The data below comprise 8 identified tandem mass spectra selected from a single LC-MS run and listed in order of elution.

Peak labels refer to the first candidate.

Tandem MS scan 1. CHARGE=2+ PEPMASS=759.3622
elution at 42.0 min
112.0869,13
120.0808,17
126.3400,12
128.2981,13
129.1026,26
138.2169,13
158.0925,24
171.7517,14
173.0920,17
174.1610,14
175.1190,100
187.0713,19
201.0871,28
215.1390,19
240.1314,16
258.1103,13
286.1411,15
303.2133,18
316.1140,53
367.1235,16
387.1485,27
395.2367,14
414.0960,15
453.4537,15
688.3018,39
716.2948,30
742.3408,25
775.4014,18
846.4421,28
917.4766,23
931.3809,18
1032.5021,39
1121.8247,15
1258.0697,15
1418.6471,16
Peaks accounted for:
mz,ion
112.0869,imm(R-NH3)
158.0925,y1-NH3+
173.0920,a2+
175.1190,y1+
187.0713,int(DA)
201.0871,b2+
258.1103,int(DAA)
286.1411,int(DAV)
303.2133,y2+
316.1140,b3+
387.1485,b4+
775.4014,y7+
846.4421,y8+
917.4766,y9+
1032.5021,y10+
Leading candidate: AEDAVDAAAASNEKR, firm, 99%
Calculated mass: 1516.7118 Da
Bonds covered: 9 of 14
Source protein: Fungal lipase-type domain-containing protein (CHLRE_09g390615v5, A0A2K3DE56)

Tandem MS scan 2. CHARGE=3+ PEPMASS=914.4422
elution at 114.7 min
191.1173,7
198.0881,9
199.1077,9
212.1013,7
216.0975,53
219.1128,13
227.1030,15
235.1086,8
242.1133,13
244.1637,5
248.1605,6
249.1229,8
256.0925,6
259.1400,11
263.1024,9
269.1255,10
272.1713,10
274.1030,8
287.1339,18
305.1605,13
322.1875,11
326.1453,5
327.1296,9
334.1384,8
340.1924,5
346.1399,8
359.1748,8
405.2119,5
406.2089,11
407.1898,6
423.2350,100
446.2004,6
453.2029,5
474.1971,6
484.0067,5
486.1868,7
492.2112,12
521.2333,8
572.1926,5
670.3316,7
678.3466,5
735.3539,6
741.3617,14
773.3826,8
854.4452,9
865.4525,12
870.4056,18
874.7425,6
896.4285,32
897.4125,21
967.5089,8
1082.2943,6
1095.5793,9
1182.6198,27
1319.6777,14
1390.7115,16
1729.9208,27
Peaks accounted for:
mz,ion
198.0881,b3-H2O+
216.0975,b3+
256.0925,int(GTD-H2O)
259.1400,a4+
269.1255,b4-H2O+
274.1030,int(GTD)
287.1339,b4+
322.1875,int(LAH)
334.1384,int(DFA)
405.2119,y3+
670.3316,y5+
741.3617,y6+
854.4452,y7+
865.4525,y15++
1095.5793,y9+
1182.6198,y10+
1319.6777,y11+
1390.7115,y12+
Leading candidate: TGGAAGTDFAYPELAHSQILAQHTER, good, 90%
Calculated mass: 2740.3205 Da
Bonds covered: 11 of 25
Source protein: PF6 protein (CHLRE_10g434400v5, Q9ATK5)

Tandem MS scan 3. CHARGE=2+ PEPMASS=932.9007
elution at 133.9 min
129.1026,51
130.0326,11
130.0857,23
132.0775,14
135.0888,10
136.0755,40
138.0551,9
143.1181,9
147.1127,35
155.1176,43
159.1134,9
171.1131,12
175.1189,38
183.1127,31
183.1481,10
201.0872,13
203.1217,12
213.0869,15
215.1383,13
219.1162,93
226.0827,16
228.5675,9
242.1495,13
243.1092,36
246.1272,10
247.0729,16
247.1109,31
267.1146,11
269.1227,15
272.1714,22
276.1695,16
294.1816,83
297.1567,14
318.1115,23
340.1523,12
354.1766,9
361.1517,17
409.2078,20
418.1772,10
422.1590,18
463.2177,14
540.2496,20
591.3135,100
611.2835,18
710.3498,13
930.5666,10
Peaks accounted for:
mz,ion
129.1026,y1-H2O+
130.0857,y1-NH3+
136.0755,imm(Y)
147.1127,y1+
183.1127,b2-CH4SO+
219.1162,a2+
247.1109,b2+
276.1695,y2-H2O+
294.1816,y2+
297.1567,b3-CH4SO+
318.1115,int(AMD)
361.1517,b3+
409.2078,y3+
540.2496,y4+
611.2835,y5+
710.3498,y6+
Leading candidate: M(ox)VNQNMYEEVAMDFK, firm, 98%
Calculated mass: 1863.7841 Da
Bonds covered: 8 of 14

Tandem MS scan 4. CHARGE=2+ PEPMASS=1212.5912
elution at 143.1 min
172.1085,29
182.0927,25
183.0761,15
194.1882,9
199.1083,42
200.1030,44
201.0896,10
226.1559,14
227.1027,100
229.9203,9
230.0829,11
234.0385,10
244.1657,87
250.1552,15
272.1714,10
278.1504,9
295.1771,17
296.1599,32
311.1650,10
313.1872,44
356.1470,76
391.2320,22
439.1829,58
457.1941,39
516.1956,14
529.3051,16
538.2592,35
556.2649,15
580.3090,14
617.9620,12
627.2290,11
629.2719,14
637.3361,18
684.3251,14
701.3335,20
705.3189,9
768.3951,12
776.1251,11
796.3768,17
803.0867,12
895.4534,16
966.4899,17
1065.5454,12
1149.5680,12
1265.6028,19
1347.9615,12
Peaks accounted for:
mz,ion
172.1085,a2+
182.0927,b2-H2O+
183.0761,b2-NH3+
200.1030,b2+
226.1559,y2-H2O+
244.1657,y2+
295.1771,b3-H2O+
296.1599,b3-NH3+
313.1872,b3+
356.1470,int(PEE)
391.2320,y3+
457.1941,int(PEET)
556.2649,int(PEETV)
637.3361,y5-CH4SO+
684.3251,int(PEETVQ)
701.3335,y5+
1265.6028,y11-CH4SO+
Leading candidate: QALPEETVQVEGDDVIYM(ox)FPK, good, 90%
Calculated mass: 2423.1566 Da
Bonds covered: 5 of 20
Source protein: Flagellar radial spoke protein 1 (RSP1, Q27YU0)

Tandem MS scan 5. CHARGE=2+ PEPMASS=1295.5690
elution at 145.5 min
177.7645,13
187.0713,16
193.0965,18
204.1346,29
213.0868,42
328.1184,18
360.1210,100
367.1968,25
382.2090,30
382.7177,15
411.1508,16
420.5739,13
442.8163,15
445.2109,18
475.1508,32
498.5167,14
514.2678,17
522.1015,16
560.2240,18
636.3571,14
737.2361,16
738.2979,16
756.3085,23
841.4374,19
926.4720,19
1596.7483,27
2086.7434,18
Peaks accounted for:
mz,ion
187.0713,b2+
204.1346,y2+
360.1210,int(PDM(ox))
367.1968,y3+
382.2090,int(PGIN)
475.1508,int(DPDM(ox))
514.2678,y4+
841.4374,y7+
1596.7483,y15+
Leading candidate: DAGYDPDM(ox)IPGINSGDDVVEFYGK, good, 90%
Calculated mass: 2589.1217 Da
Bonds covered: 6 of 23
Source protein: AAA+ ATPase domain-containing protein (CHLRE_16g685450v5, A0A2K3CUR8)

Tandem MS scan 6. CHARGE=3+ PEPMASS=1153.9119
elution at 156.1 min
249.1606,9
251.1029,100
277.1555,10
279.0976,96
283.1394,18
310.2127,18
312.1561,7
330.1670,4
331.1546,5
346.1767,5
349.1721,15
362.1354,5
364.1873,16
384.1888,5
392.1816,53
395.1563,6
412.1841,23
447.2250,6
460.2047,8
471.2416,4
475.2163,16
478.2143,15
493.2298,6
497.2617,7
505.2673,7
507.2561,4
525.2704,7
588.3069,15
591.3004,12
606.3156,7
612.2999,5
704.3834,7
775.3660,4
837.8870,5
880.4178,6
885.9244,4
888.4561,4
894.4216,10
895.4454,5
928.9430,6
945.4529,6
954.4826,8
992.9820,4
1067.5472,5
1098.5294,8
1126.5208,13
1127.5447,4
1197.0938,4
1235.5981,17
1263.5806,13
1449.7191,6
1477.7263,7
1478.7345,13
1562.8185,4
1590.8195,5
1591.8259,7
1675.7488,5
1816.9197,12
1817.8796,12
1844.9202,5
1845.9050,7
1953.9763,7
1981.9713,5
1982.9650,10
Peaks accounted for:
mz,ion
249.1606,int(YI-CO)
251.1029,a2+
277.1555,int(YI)
279.0976,b2+
283.1394,int(PNA)
312.1561,int(EIS-H2O)
330.1670,int(EIS)
349.1721,y3+
364.1873,a3+
392.1816,b3+
412.1841,int(PNAE)
460.2047,y4-H2O+
478.2143,y4+
493.2298,int(EISY)
505.2673,b4+
525.2704,int(PNAEI)
588.3069,b5-H2O+
591.3004,y5+
606.3156,b5+
612.2999,int(PNAEIS)
704.3834,y6+
954.4826,y8+
1197.0938,b22++
1478.7345,y13+
1816.9197,a17+
1844.9202,b17+
1953.9763,a18+
1981.9713,b18+
1982.9650,b18+ isotope
Leading candidate: DYILTLPAGDRPEAFGQHPNAEISYLIEDSK, good, 90%
Calculated mass: 3458.6994 Da
Bonds covered: 12 of 30
Source protein: Dynein-1-beta heavy chain, flagellar inner arm I1 complex (DHC10, Q9MBF8)

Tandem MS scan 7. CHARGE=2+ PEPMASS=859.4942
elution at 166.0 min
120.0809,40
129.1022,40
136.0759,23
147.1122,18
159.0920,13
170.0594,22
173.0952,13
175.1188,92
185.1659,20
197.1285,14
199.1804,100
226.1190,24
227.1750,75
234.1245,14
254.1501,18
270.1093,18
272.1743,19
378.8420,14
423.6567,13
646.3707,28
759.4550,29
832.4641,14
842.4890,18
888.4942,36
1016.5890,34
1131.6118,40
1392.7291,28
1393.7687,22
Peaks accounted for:
mz,ion
120.0809,imm(F)
175.1188,y1+
199.1804,a2+
227.1750,b2+
646.3707,y5+
759.4550,y6+
888.4942,y7+
1016.5890,y8+
1131.6118,y9+
1392.7291,y11+
Leading candidate: ILVNFDKEIMQLVR, firm, 99%
Calculated mass: 1716.9597 Da
Bonds covered: 8 of 13
Source protein: Dynein gamma chain, flagellar outer arm (ODA2, Q39575)

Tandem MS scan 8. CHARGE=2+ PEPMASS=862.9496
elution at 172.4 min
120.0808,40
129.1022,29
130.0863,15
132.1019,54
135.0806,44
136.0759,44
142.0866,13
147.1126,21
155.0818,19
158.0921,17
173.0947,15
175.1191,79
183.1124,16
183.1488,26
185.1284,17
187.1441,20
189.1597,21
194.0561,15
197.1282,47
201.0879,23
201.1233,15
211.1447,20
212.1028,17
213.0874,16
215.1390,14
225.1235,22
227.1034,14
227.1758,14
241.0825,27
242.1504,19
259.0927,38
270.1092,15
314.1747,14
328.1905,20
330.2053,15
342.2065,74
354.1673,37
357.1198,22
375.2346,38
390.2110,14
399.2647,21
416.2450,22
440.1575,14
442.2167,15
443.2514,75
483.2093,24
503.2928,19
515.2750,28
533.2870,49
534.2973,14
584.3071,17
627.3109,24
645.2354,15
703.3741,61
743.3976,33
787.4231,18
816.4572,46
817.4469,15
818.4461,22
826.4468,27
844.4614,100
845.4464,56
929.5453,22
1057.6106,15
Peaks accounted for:
mz,ion
158.0921,y1-NH3+
175.1191,y1+
197.1282,a2+
225.1235,b2+
354.1673,b3+
390.2110,y3+
483.2093,b4+
503.2928,y4+
703.3741,y6+
816.4572,y7+
929.5453,y8+
1057.6106,y9+
Leading candidate: (pyro)-QLEEANQLIAELQSR, firm, 99%
Calculated mass: 1723.8741 Da
Bonds covered: 10 of 14
Source protein: Flagellar associated protein 174 (CHLRE_02g105950v5, A8I439)

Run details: The analysed material came from Chlamydomonas reinhardtii. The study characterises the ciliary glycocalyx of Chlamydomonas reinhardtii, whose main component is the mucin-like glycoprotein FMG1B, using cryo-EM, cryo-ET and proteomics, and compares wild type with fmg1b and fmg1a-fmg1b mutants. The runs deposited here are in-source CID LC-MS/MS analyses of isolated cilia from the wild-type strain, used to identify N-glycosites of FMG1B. Sample details: strain: M32; genotype: wild type; material: isolated cilia. Digestion enzyme: trypsin. Acquisition: HCD on Q Exactive HF.